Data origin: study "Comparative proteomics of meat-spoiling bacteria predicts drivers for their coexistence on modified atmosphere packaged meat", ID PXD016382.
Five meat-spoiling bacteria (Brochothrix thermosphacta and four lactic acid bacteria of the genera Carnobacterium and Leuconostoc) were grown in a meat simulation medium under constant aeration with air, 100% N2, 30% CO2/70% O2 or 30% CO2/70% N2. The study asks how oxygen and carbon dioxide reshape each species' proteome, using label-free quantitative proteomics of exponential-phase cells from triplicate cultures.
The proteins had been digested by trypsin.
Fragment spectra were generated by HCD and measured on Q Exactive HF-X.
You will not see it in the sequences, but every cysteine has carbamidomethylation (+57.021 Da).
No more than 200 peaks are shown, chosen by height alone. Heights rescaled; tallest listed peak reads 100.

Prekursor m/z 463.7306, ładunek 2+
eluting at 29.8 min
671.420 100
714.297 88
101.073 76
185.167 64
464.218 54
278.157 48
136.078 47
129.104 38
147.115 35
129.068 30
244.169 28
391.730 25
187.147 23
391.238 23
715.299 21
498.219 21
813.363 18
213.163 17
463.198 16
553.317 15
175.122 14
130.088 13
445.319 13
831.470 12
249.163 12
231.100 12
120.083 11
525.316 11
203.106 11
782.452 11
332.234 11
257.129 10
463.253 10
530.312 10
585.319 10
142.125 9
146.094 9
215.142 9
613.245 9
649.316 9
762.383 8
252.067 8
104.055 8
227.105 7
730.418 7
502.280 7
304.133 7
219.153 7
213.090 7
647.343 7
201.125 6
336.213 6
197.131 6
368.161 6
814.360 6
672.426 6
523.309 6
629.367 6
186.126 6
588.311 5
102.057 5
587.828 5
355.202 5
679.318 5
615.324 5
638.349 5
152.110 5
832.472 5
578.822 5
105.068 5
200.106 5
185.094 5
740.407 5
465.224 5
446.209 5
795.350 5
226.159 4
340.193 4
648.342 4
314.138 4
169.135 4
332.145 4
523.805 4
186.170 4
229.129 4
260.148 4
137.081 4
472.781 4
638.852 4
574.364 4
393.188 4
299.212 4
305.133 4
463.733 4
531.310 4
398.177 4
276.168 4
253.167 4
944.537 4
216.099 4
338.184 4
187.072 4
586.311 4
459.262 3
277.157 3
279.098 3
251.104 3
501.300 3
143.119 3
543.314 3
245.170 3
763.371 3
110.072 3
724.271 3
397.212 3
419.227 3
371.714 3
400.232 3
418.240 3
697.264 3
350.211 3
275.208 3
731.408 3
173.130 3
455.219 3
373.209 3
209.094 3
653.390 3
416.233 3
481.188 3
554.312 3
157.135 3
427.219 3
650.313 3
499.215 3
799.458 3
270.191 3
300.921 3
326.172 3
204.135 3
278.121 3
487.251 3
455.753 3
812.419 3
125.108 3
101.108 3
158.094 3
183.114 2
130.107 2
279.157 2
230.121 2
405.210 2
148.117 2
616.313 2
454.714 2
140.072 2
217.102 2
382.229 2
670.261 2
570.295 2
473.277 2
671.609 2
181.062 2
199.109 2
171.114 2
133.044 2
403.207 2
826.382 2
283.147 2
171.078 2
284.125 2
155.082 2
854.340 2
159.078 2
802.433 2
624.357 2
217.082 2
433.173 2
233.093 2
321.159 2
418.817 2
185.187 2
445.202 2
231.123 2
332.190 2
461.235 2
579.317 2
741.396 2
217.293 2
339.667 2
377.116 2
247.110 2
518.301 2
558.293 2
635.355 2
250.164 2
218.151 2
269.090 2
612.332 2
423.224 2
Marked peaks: 175.122 y1 +R, 338.184 y2 +Y, 498.219 y3 +C, 613.245 y4 +D, 714.297 y5 +T, 813.363 y6 +V, 213.163 b2 +IV, 158.094 y1-NH3, 321.159 y2-NH3, 481.188 y3-NH3, 697.264 y5-NH3, 795.350 y6-H2O, 398.177 y6-H2O²⁺, 185.167 a2, 455.219 precursor-NH3²⁺, 377.116 int. TDC, 133.044 C(cam) immonium, 136.078 Y immonium, 137.081 Y immonium+i, 186.170 a2+i, 715.299 y5+i, 814.360 y6+i
Assignment: IVTDCYR - firm
PTMs: only the fixed ones | Formula: C39H63N11O13S | Theoretical neutral mass: 925.4328 Da | Precursor mass error: +15.0 ppm | Intensity explained: 22% | Bond coverage: 6 of 6 | Residues the ladder does not order: none